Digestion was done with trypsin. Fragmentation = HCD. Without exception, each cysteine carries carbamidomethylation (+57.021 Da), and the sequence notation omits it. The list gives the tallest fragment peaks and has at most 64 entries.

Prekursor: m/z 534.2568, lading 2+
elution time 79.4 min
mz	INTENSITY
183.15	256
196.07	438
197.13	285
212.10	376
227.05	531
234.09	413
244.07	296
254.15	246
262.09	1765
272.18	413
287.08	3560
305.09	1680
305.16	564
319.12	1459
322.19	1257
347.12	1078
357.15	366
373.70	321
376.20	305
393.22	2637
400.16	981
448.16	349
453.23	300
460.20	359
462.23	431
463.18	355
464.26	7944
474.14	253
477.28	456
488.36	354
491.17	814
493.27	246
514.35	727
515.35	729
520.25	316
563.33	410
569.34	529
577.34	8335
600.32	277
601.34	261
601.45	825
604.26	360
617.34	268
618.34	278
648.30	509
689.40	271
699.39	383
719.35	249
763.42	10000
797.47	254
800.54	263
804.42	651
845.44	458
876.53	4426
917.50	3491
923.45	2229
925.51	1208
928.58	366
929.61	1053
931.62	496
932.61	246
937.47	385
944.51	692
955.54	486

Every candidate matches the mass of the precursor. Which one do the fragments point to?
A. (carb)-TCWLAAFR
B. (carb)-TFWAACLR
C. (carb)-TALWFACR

(A)
The b and y ions that match come to 10 for A, 2 for B and 2 for C.

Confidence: confident, 99%
Explained peaks: b2-H2O+ at 287.08, b2+ at 305.09, y2-NH3+ at 305.16, internal-CW-CO at 319.12, y2+ at 322.19, internal-CW at 347.12, y6-NH3++ at 373.70, y3-NH3+ at 376.20, y3+ at 393.22, internal-CWL at 460.20, y7++ at 462.23, a3+ at 463.18, y4+ at 464.26, b3+ at 491.17, y5+ at 577.34, b4+ at 604.26, y6+ at 763.42, y7+ at 923.45